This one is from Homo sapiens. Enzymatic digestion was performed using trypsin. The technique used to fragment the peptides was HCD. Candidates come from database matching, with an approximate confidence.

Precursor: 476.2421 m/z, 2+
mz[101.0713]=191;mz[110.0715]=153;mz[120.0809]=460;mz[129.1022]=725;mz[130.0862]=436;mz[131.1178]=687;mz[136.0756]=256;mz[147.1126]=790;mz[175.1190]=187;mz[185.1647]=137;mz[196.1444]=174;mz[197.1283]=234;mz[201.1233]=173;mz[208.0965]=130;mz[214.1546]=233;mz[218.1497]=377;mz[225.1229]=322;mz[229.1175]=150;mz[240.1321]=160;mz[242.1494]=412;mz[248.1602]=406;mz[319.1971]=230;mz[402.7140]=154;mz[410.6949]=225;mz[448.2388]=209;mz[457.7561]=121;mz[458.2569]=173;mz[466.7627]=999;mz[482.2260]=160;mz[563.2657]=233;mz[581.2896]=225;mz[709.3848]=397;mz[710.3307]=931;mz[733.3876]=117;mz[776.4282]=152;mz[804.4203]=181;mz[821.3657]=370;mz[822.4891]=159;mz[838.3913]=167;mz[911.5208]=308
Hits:
* LQFDETAK [high, 99%]
Chemical formula: C42H66N10O15
Calculated monoisotopic mass: 950.4709 Da
Cleavages seen: 7 of 7
Protein match: RIB43A-like with coiled-coils protein 2 (RIBC2, Q9H4K1)
Taxon: Homo sapiens
Measured neutral mass: 950.470 Da
Fragment assignments: 101.07 immonium Q, 120.08 immonium F, 129.10 y1-H2O, 130.09 y1-NH3, 147.11 y1, 201.12 y2-NH3, 214.15 a2, 218.15 y2, 225.12 b2-NH3, 242.15 b2, 319.20 y3, 410.69 y7-H2O^2, 448.24 y4, 563.27 y5, 710.33 y6, 821.37 y7-NH3, 838.39 y7